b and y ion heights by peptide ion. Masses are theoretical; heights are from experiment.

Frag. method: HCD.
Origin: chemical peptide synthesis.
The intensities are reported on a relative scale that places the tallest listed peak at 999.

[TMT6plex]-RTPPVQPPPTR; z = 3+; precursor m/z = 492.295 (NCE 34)
    175.119 = 390 [y1]
    193.639 = 30 [b1++]
    235.640 = 60 [y4++]
    244.163 = 60 [b2++]
    284.166 = 290 [y5++]
    292.690 = 10 [b3++]
    341.216 = 170 [b4++]
    373.219 = 110 [y3]
    386.271 = 50 [b1]
    390.750 = 200 [b5++]
    446.256 = 50 [y8++]
    454.779 = 999 [b6++]
    470.272 = 400 [y4]
    494.782 = 180 [y9++]
    503.306 = 130 [b7++]
    551.832 = 20 [b8++]
    567.325 = 959 [y5]
    650.882 = 100 [b10++]
    695.383 = 90 [y6]
    780.493 = 110 [b5]
    794.452 = 30 [y7]
    908.552 = 100 [b6]
    988.557 = 30 [y9]

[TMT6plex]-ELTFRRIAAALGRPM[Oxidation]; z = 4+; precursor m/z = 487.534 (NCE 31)
    263.106 = 166 [y2]
    344.877 = 55 [b6+++]
    359.213 = 111 [b1]
    472.297 = 999 [b2]
    476.229 = 333 [y4]
    510.310 = 55 [b12+++]
    530.308 = 111 [y14+++]
    562.344 = 55 [b13+++]
    589.313 = 166 [y5]
    660.350 = 55 [y6]

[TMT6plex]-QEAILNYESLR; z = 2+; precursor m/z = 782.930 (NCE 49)
    175.119 = 779 [y1]
    288.203 = 90 [y2]
    358.229 = 519 [b1]
    375.235 = 240 [y3]
    391.196 = 60 [y6++]
    487.271 = 949 [b2]
    504.278 = 50 [y4]
    558.308 = 999 [b3]
    667.341 = 40 [y5]
    671.393 = 490 [b4]
    781.384 = 20 [y6]
    784.477 = 150 [b5]
    894.468 = 30 [y7]
    898.520 = 100 [b6]
    1078.589 = 30 [y9]

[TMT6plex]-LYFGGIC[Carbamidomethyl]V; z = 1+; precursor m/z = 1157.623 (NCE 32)
    278.117 = 200 [y2]
    343.254 = 909 [b1]
    391.201 = 30 [y3]
    506.318 = 999 [b2]
    652.312 = 20 [y6]
    653.386 = 500 [b3]
    710.407 = 350 [b4]
    767.429 = 829 [b5]
    815.376 = 40 [y7]
    880.513 = 509 [b6]
    1040.544 = 180 [b7]